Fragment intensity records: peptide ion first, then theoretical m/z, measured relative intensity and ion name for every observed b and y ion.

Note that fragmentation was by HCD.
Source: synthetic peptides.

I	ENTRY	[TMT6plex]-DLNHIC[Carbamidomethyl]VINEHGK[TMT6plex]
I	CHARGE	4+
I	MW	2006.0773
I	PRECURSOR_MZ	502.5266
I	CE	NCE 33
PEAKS
433.297 [100](y2) 355.195 [77](b4 2+) 572.324 [59](b3) 285.682 [44](y3 2+) 593.316 [32](y8 2+) 491.753 [28](b6 2+) 570.356 [20](y3) 709.383 [18](b4) 541.287 [17](b7 2+) 463.766 [16](y6 2+)
411.737 [15](b5 2+) 407.224 [13](y5 2+) 345.197 [12](b1) 376.276 [12](y1) 513.301 [11](y7 2+) 458.281 [9](b2) 649.858 [8](y9 2+) 597.829 [6](b8 2+) 654.850 [6](b9 2+) 719.372 [6](b10 2+)
813.442 [6](y5) 350.203 [5](y4 2+) 479.261 [5](y10 3+) 699.399 [4](y4) 525.603 [3](b11 3+) 822.467 [3](b5) 926.526 [3](y6) 433.574 [1](y9 3+)

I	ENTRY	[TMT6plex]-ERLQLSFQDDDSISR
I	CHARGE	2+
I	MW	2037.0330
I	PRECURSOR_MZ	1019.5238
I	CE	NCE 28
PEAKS
462.267 [100](y4) 577.294 [61](y5) 692.321 [52](y6) 1576.781 [47](b11) 1346.727 [46](b9) 1461.754 [38](b10) 175.119 [30](y1) 840.421 [25](y14 2+) 788.894 [18](b11 2+) 832.410 [17](b12 2+)
932.468 [11](b14 2+) 515.314 [10](b2) 731.380 [9](b10 2+) 1523.734 [9](y13) 673.867 [8](b9 2+) 1169.507 [7](y10) 262.151 [6](y2) 359.213 [6](b1) 756.457 [6](b4) 1863.929 [6](b14)
888.952 [5](b13 2+) 1082.475 [5](y9) 1282.591 [5](y11) 1410.650 [5](y12) 375.235 [4](y3) 807.348 [4](y7) 869.541 [4](b5) 956.573 [4](b6) 616.353 [3](b8 2+) 628.398 [3](b3)
935.406 [3](y8) 1103.641 [3](b7) 1231.700 [3](b8) 1663.812 [3](b12) 1776.897 [2](b13)

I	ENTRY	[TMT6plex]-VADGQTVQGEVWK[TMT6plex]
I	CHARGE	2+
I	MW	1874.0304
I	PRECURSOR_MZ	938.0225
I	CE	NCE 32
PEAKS
515.303 [100](b3) 562.355 [61](y2) 376.276 [52](y1) 1360.742 [45](y10) 329.239 [42](b1) 847.488 [39](y5) 661.423 [29](y3) 801.430 [29](b6) 900.499 [29](b7) 975.546 [29](y6)
1214.621 [29](b10) 700.383 [26](b5) 1313.690 [26](b11) 400.276 [23](b2) 1028.557 [23](b8) 1546.806 [19](y12) 1074.615 [16](y7) 1175.662 [16](y8) 1475.769 [13](y11) 572.324 [10](b4)
1499.769 [10](b12) 790.466 [6](y4) 1085.579 [6](b9) 1303.721 [3](y9)

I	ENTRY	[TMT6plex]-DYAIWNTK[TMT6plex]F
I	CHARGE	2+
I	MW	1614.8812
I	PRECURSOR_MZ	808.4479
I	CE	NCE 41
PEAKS
579.298 [100](b3) 345.197 [57](b1) 508.260 [50](b2) 692.382 [47](b4) 924.514 [21](y5) 738.435 [18](y4) 523.344 [15](y2) 624.392 [15](y3) 878.461 [15](b5) 992.504 [10](b6)
1037.598 [5](y6) 1093.552 [4](b7) 1108.635 [4](y7) 1271.699 [4](y8)

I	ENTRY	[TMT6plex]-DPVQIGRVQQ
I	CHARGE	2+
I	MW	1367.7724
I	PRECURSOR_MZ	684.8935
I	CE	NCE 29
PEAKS
345.197 [100](b1) 1024.590 [31](y9) 611.859 [16](b9 2+) 498.295 [10](b7 2+) 669.377 [9](b4) 541.318 [6](b3) 587.326 [5](y5) 147.076 [4](y1) 275.135 [3](y2) 547.830 [3](b8 2+)
700.410 [3](y6) 782.461 [3](b5) 828.469 [3](y7) 442.250 [2](b2) 512.799 [2](y9 2+) 374.203 [1](y3)

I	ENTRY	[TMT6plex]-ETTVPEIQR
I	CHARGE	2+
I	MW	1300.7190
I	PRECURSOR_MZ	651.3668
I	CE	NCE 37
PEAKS
660.377 [100](b4) 561.308 [68](b3) 642.357 [67](y5) 886.472 [54](b6) 175.119 [51](y1) 416.262 [35](y3) 943.521 [34](y8) 359.213 [29](b1) 460.260 [17](b2) 842.473 [16](y7)
741.425 [12](y6) 999.556 [10](b7) 303.178 [8](y2) 545.304 [3](y4) 321.682 [2](y5 2+) 757.429 [2](b5)

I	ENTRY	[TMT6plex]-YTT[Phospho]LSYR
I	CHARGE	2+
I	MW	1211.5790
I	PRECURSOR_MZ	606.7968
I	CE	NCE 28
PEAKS
538.298 [100](y4) 175.119 [53](y1) 338.182 [35](y2) 425.214 [32](y3) 393.234 [16](b1) 494.281 [10](b2) 875.411 [5](b5) 675.295 [3](b3) 820.360 [1](y6)

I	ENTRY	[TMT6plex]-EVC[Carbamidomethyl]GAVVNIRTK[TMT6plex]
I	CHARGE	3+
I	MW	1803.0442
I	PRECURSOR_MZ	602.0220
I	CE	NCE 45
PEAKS
746.370 [100](b5) 359.213 [83](b1) 675.333 [73](b4) 477.323 [52](y2) 845.439 [41](b6) 376.276 [36](y1) 458.281 [32](b2) 618.312 [19](b3) 673.892 [15](y10 2+) 1186.747 [14](y9)
1346.778 [11](y10) 944.507 [10](b7) 959.620 [10](y6) 860.552 [9](y5) 723.427 [8](y11 2+) 1058.550 [6](b8) 593.877 [5](y9 2+) 373.758 [4](y4 2+) 633.424 [4](y3) 746.509 [4](y4)
1129.725 [4](y8) 664.371 [3](b10 2+) 1171.634 [3](b9) 317.216 [2](y3 2+) 430.779 [2](y5 2+) 480.314 [2](y6 2+) 529.848 [2](y7 2+) 565.366 [1](y8 2+) 714.895 [1](b11 2+)

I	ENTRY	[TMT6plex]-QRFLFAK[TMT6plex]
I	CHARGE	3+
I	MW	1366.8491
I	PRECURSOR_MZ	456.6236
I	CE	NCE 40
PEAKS
120.081 [100](imm F) 447.313 [58](y2) 594.381 [46](y3) 376.276 [41](y1) 257.669 [32](b2 2+) 358.229 [25](b1) 707.465 [13](y4) 854.534 [11](y5) 387.745 [7](b4 2+) 461.279 [7](b5 2+)
331.203 [6](b3 2+) 514.330 [4](b2) 774.482 [4](b4) 921.551 [4](b5) 496.798 [3](b6 2+) 992.588 [3](b6) 661.398 [2](b3)

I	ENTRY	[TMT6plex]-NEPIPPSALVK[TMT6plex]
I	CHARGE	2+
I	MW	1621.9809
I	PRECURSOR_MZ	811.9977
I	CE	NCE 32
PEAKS
940.603 [100](y7) 683.393 [80](b4) 473.256 [78](b2) 376.276 [32](y1) 1150.740 [26](y9) 470.805 [24](y7 2+) 570.308 [24](b3) 344.213 [20](b1) 475.344 [13](y2) 843.550 [12](y6)
780.445 [9](b5) 588.428 [8](y3) 659.465 [4](y4) 746.497 [4](y5) 1035.567 [4](b8) 1148.651 [4](b9) 1247.720 [4](b10) 1053.687 [3](y8) 422.279 [2](y6 2+) 1279.782 [2](y10)
964.530 [1](b7)

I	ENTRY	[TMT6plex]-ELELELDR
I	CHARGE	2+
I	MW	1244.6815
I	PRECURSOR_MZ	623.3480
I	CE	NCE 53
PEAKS
175.119 [100](y1) 601.339 [70](b3) 359.213 [69](b1) 472.297 [33](b2) 403.230 [12](y3) 714.424 [10](b4) 290.146 [7](y2) 645.357 [5](y5) 843.466 [4](b5) 532.273 [2](y4)
887.483 [2](y7)

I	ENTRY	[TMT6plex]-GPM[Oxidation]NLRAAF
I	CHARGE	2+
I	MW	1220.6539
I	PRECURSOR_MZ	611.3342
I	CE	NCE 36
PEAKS
287.192 [100](b1) 645.323 [90](b4) 166.086 [76](y1) 531.280 [52](b3) 691.389 [48](y6) 457.758 [43](b6 2+) 237.123 [38](y2) 758.407 [38](b5) 464.262 [29](y4) 528.795 [24](b8 2+)
577.346 [24](y5) 308.160 [14](y3) 493.276 [14](b7 2+) 935.477 [14](y8)